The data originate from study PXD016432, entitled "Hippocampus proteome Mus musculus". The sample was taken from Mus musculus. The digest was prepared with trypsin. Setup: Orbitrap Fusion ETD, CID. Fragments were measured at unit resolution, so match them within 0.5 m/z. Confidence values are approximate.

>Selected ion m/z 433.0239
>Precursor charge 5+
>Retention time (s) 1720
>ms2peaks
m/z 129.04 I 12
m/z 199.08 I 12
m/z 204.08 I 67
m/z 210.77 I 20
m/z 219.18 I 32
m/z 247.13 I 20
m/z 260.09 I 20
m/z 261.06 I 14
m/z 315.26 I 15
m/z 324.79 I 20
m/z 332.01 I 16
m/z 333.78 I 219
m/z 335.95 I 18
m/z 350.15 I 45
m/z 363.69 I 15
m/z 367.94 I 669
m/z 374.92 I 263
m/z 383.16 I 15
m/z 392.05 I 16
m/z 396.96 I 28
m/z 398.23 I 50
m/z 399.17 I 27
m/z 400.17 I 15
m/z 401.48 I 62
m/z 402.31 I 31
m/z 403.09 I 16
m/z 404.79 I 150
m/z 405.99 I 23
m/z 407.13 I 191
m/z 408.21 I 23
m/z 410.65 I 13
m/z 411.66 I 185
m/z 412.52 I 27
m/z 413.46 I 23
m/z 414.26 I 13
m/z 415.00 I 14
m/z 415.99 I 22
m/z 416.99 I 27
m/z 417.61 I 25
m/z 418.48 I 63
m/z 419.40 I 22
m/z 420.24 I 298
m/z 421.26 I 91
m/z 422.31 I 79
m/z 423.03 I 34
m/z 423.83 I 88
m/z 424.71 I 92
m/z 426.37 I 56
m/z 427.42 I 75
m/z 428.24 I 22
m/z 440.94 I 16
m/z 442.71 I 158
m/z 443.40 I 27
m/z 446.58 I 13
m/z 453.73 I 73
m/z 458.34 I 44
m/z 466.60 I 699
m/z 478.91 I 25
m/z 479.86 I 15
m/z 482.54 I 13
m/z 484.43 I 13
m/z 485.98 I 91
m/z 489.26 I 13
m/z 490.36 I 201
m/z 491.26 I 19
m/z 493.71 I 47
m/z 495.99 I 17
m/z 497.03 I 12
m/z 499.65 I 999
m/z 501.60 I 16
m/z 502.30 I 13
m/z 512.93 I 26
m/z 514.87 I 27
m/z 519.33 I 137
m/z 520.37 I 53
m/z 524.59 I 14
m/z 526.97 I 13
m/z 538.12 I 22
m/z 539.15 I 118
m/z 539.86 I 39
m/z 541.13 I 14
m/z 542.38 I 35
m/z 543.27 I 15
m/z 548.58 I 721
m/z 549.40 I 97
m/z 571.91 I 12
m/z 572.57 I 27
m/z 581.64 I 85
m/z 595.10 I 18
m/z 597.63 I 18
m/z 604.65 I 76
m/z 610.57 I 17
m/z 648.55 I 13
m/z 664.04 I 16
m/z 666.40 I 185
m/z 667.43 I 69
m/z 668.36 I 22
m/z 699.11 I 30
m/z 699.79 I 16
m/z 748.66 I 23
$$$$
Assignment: [Carbamyl]-DRPHEGTRPVHAVFVSEGK [75%]; or anything else [25%]
Annotated peaks:
204.08 → y(2)
333.78 → y(6)^2
367.94 → b(6)^2
420.24 → y(4)
421.26 → y(4) iso1
442.71 → b(11)^3 or y(12)^3
466.60 → b(12)^3
499.65 → b(13)^3
519.33 → y(5)
520.37 → y(5) iso1
548.58 → b(14)^3
581.64 → b(15)^3
666.40 → y(6)
667.43 → y(6) iso1